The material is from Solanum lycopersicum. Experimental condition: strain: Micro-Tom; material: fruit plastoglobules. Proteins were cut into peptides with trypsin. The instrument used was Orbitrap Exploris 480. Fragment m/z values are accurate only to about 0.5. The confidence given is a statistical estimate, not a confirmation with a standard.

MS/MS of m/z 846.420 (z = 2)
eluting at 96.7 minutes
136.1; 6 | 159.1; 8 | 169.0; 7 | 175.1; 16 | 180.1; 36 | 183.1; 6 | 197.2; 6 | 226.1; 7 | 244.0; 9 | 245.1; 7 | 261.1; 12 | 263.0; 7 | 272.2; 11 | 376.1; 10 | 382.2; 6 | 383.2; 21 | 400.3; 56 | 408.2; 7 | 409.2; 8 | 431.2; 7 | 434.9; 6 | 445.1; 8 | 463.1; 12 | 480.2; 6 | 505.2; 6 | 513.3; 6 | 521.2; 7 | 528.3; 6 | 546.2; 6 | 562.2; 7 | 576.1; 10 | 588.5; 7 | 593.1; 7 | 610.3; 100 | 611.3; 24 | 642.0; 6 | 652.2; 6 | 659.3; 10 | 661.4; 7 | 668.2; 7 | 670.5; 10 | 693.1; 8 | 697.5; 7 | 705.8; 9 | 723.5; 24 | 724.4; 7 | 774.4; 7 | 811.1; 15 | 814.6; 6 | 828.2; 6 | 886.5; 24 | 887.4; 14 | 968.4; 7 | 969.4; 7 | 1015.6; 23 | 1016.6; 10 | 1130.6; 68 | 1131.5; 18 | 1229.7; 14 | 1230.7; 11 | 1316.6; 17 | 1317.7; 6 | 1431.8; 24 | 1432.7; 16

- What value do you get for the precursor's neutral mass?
  Evaluating 2 × (m/z − 1.00728) gives 1690.825 Da.

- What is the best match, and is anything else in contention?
  LM[Oxidation]DSVDEYIPIPQR, confident

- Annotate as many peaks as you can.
  - imm(Y), 136.1
- y1, 175.1
- b2, 261.1
- b3, 376.1
- y3-H2O, 382.2
- y3-NH3, 383.2
- y3, 400.3
- b4-H2O, 445.1
- b4, 463.1
- y4, 513.3
- b5, 562.2
- y5, 610.3
- y5 M+1, 611.3
- b6-H2O, 659.3
- y6, 723.5
- y6 M+1, 724.4
- y7, 886.5
- y7 M+1, 887.4
- b8, 969.4
- y8, 1015.6
- y8 M+1, 1016.6
- y9, 1130.6
- y9 M+1, 1131.5
- y10, 1229.7
- y10 M+1, 1230.7
- y11, 1316.6
- y11 M+1, 1317.7
- y12, 1431.8
- y12 M+1, 1432.7

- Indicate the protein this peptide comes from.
  Tr-type G domain-containing protein (A0A3Q7GYB4), residues 283 to 296.

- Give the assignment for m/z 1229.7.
  The ion y10 accounts for m/z 1229.7: the last 10 residues (VDEYIPIPQR), charge 1+.

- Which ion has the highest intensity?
  The peak at m/z 610.3 is y5: the last 5 residues (PIPQR), charge 1+.

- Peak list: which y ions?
  y1, y3, y4, y5, y6, y7, y8, y9, y10, y11 and y12.